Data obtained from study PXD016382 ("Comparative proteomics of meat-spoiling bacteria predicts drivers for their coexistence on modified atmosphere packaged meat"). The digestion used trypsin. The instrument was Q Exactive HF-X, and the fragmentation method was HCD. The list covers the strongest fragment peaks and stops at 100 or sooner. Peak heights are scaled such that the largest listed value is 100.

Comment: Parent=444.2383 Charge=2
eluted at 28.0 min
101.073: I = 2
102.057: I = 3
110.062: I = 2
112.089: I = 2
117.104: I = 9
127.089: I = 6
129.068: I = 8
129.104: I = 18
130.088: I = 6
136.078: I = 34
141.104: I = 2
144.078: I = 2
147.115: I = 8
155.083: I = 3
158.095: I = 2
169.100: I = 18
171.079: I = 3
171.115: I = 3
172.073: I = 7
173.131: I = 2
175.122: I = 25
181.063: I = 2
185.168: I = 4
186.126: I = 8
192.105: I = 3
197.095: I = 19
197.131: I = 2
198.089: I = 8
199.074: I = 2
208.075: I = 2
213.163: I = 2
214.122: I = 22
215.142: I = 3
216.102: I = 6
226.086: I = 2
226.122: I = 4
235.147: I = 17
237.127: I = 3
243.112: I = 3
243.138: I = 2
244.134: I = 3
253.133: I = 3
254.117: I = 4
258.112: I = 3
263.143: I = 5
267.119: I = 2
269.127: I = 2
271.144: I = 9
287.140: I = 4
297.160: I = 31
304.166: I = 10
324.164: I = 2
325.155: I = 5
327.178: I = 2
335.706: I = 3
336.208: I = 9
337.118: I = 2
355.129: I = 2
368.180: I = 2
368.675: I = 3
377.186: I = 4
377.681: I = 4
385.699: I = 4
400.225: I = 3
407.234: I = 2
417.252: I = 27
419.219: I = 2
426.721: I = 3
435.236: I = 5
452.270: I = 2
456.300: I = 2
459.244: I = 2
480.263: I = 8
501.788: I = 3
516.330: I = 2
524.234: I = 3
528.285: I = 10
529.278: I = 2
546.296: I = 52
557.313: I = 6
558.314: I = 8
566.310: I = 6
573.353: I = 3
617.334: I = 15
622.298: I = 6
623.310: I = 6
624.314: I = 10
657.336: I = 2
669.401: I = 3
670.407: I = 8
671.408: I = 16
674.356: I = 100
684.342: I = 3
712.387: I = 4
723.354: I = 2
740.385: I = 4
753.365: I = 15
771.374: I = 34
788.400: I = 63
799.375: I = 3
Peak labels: 175.122 -> y(1), 304.166 -> y(2), 417.252 -> y(3), 546.296 -> y(4), 617.334 -> y(5), 674.356 -> y(6), 788.400 -> y(7), 214.122 -> b(2), 271.144 -> b(3), 158.095 -> y(1)-NH3, 287.140 -> y(2)-NH3, 400.225 -> y(3)-NH3, 528.285 -> y(4)-H2O, 771.374 -> y(7)-NH3, 385.699 -> y(7)-H2O²⁺, 197.095 -> b(2)-NH3, 253.133 -> b(3)-H2O, 254.117 -> b(3)-NH3, 325.155 -> b(4)-NH3, 186.126 -> a(2), 435.236 -> precursor-H2O²⁺, 101.073 -> internal GA-CO, 129.068 -> internal GA, 144.078 -> internal NG-CO, 172.073 -> internal NG, 215.142 -> internal EL-CO, 243.112 -> internal NGA, 243.138 -> internal EL, 258.112 -> internal GAE, 102.057 -> imm. E, 112.089 -> imm. R-NH3
Possible sequences:
- VNGAELER (0.99)
Modified residues: none
Molecular formula: C36H62N12O14
Calculated monoisotopic mass: 886.4508 Da
Mass error: +12.6 ppm